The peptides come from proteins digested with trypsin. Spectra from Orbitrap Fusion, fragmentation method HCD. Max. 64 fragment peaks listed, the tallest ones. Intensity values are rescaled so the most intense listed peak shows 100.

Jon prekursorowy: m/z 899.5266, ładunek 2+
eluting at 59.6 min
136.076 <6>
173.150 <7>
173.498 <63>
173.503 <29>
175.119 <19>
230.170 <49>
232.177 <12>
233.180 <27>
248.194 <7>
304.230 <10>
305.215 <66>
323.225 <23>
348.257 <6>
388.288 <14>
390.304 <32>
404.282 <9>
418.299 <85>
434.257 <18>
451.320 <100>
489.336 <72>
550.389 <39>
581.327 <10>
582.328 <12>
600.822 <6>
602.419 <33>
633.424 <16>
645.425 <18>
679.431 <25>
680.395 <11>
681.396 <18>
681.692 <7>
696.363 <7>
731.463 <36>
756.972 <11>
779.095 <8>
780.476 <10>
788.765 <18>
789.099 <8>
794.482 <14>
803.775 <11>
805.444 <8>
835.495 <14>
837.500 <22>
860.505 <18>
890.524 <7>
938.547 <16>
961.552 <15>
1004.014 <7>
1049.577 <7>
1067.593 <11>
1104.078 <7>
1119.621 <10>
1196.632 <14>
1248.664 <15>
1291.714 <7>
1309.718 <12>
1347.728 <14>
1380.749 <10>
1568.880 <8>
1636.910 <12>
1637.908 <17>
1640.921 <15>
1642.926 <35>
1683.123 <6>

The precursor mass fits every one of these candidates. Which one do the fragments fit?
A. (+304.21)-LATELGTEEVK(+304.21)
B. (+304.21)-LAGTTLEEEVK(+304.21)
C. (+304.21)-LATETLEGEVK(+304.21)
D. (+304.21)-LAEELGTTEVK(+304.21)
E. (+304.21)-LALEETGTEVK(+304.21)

It's E: (+304.21)-LALEETGTEVK(+304.21). Count of matched b and y ions: 10 for A, 10 for B, 10 for C, 13 for D and 19 for E.

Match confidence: 0.99
Ion assignments: 451.320 y1; 418.299 b1; 489.336 b2; 305.215 tag ion; 550.389 y2; 731.463 b4; 602.419 b3; 390.304 a1; 679.431 y3; 837.500 y5; 860.505 b5; 938.547 y6; 1248.664 b9; 961.552 b6; 1196.632 y8; 1347.728 b10; 1309.718 y9; 1067.593 y7; 1380.749 y10; 780.476 y4; 1119.621 b8; 1291.714 y9-H2O; 1049.577 y7-H2O; 890.524 precursor-H2O(2+)